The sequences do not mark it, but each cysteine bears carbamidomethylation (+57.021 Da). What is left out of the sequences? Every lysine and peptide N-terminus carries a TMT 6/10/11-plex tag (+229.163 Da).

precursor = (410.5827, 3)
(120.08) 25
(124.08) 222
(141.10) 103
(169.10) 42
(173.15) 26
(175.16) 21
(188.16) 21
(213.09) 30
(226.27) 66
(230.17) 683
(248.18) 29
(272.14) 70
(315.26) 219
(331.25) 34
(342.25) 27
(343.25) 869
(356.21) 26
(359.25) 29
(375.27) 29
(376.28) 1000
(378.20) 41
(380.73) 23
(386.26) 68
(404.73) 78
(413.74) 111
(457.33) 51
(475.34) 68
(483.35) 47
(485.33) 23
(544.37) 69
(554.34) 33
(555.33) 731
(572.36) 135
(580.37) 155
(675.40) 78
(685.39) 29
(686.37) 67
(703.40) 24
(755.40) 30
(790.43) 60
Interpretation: LPDMS[-18.0106]VK (highly likely, 90%)
Modified residues: dehydration on S5
Calculated mass: 1228.7255 Da
Intensity explained: 75%
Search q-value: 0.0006
Annotation:
(120.08) 25 (n/a)
(124.08) 222 (n/a)
(141.10) 103 (internal S[-18.0106]V-CO)
(169.10) 42 (internal S[-18.0106]V)
(173.15) 26 (n/a)
(175.16) 21 (n/a)
(188.16) 21 (n/a)
(213.09) 30 (internal PD)
(226.27) 66 (n/a)
(230.17) 683 (intact tag)
(248.18) 29 (n/a)
(272.14) 70 (n/a)
(315.26) 219 (a1)
(331.25) 34 (n/a)
(342.25) 27 (n/a)
(343.25) 869 (b1)
(356.21) 26 (n/a)
(359.25) 29 (y1-NH3)
(375.27) 29 (n/a)
(376.28) 1000 (y1)
(378.20) 41 (n/a)
(380.73) 23 (n/a)
(386.26) 68 (n/a)
(404.73) 78 (n/a)
(413.74) 111 (n/a)
(457.33) 51 (y2-H2O)
(475.34) 68 (y2)
(483.35) 47 (n/a)
(485.33) 23 (n/a)
(544.37) 69 (y3)
(554.34) 33 (n/a)
(555.33) 731 (b3)
(572.36) 135 (n/a)
(580.37) 155 (n/a)
(675.40) 78 (y4)
(685.39) 29 (n/a)
(686.37) 67 (b4)
(703.40) 24 (n/a)
(755.40) 30 (b5)
(790.43) 60 (y5)

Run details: The sample under study is from Homo sapiens. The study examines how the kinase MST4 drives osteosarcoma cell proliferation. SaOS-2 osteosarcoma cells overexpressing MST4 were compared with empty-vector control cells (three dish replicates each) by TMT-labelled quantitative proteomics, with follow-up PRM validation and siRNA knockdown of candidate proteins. Peptides were generated by digestion with trypsin. Instrument used: Orbitrap Fusion. Fragmentation used: HCD.